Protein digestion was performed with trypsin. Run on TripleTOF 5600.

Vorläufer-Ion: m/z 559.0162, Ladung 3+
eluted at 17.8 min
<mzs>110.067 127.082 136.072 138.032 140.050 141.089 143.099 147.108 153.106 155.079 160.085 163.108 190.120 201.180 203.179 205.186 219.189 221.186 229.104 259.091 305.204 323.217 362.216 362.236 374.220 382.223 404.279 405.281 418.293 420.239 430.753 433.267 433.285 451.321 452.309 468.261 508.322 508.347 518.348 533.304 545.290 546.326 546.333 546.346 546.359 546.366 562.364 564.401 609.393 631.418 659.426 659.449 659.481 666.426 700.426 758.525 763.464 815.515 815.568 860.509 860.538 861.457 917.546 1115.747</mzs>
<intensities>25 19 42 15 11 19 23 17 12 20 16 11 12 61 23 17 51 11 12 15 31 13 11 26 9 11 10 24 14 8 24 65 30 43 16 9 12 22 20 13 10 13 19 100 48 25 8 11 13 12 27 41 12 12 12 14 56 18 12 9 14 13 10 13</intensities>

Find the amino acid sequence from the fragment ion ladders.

At charge 3+, a precursor m/z of 559.0162 gives a neutral mass of 1674.027 Da.

y ladder, read from the C-terminal end, beginning with water plus a proton (19.018):
y1 451.321: +432.303 = K(+304.21)
y2 508.347: +57.026 = G
y3 609.393: +101.046 = T
y5 763.464: +154.071 = a gap, perhaps G + P
y6 860.509: +97.045 = P
y7 917.546: +57.037 = G
What remains between the final y ion and the whole peptide (MH+)? 757.49 = an unread stretch

From the N-terminus, the b series, with one proton (1.007) as its origin:
b1 362.236: +361.229 = G with the terminal +304.21
b2 433.267: +71.031 = A
b3 546.359: +113.092 = L/I
b4 659.449: +113.090 = L/I
b5 758.525: +99.076 = V

Partial sequence: [iTRAQ8plex]-GALLVGP<154.071>TGK[iTRAQ8plex]. I and L are not distinguished.

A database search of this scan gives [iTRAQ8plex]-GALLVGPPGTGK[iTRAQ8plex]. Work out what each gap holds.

154.071 = PG (calculated 154.074)
The peptide's calculated mass is 1674.029 Da.

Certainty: high
Peaks accounted for: y1 451.321 | y2 508.347 | y3 609.393 | y3^2 305.204 | y5 763.464 | y6 860.509 | y6^2 430.753 | y7 917.546 | b1 362.236 | b2 433.267 | b3 546.359 | b4 659.449 | b5 758.525 | b6 815.515 | a2 405.281